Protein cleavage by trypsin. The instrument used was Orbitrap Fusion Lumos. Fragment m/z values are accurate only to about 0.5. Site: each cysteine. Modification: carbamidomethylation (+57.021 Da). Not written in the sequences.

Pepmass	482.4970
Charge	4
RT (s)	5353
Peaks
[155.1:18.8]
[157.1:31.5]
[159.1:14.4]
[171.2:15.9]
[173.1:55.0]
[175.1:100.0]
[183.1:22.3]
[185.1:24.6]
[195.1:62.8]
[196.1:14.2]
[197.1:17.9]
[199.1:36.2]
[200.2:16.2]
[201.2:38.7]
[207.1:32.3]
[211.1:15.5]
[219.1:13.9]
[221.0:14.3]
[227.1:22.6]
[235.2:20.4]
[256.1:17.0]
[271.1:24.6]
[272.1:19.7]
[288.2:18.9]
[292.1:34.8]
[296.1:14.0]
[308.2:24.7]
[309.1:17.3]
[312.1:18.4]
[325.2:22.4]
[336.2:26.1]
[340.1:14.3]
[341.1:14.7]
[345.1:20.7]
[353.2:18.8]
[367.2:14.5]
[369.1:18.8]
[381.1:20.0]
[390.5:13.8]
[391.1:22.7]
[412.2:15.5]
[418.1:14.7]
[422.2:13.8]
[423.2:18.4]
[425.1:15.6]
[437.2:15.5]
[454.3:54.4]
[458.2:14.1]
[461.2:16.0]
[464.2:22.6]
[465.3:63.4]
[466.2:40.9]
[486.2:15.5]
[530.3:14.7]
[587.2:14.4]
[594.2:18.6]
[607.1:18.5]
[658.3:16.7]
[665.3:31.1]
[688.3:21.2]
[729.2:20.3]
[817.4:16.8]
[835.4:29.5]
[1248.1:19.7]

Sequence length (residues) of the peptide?
Number of residues: 17.

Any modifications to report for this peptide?
No reportable modification.

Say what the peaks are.
y1 at 175.1, y2 at 288.2, y3²⁺ at 195.1, y4 at 486.2, y6 at 658.3, y8²⁺ at 458.2, b3²⁺ at 155.1, y1-H2O at 157.1, y2-NH3 at 271.1, b3-NH3 at 292.1, b4-H2O at 454.3

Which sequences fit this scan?
NHGYTVLDIQQDGPTIR
How sure: 98%

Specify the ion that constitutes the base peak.
Ion: y1. m/z: 175.1. Corresponds to the last residue (R), charge 1+.

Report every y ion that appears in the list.
y1, y2, y3, y4, y6 and y8.